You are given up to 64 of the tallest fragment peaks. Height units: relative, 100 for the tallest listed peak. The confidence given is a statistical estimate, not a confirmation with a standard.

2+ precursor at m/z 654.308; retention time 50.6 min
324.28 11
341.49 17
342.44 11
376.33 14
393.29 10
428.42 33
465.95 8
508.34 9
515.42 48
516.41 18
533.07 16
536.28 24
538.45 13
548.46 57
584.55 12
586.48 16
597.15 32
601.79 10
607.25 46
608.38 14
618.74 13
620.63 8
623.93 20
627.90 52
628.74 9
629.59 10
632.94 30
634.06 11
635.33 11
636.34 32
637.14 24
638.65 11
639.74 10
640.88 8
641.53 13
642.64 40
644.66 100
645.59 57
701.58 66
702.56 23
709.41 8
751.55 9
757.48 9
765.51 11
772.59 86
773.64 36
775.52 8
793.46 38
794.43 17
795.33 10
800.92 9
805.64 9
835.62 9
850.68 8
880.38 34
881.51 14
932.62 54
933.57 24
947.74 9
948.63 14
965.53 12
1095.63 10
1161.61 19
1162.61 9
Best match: DPYC(+57.02)AWSPAIK - 99%
PTMs: carbamidomethylation on C4
Bond coverage: 8 of 10
From protein: Semaphorin-4D (Sema4d, O09126)
Taxon: Mus musculus
Order not shown by the fragments: P8-I10
Ions assigned:
m/z 376.33: b(3)
m/z 428.42: y(4)
m/z 508.34: a(4)
m/z 515.42: y(5)
m/z 516.41: y(5) isotope
m/z 536.28: b(4)
m/z 548.46: y(9)++
m/z 597.15: y(10)++
m/z 607.25: b(5)
m/z 608.38: b(5) isotope
m/z 701.58: y(6)
m/z 702.56: y(6) isotope
m/z 772.59: y(7)
m/z 773.64: y(7) isotope
m/z 793.46: b(6)
m/z 794.43: b(6) isotope
m/z 880.38: b(7)
m/z 881.51: b(7) isotope
m/z 932.62: y(8)
m/z 933.57: y(8) isotope
m/z 1095.63: y(9)
m/z 1161.61: b(10)
m/z 1162.61: b(10) isotope

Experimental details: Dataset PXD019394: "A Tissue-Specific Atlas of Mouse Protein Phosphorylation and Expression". The sample was prepared from Mus musculus. The sample: run type: fraction series; material: brain; extract: whole proteome, in-gel tryptic digest; fraction: 4. The digest was prepared with trypsin. The fragmentation method was CID, and the measurements were made on LTQ Orbitrap. Expect fragment mass errors of up to 0.5 m/z.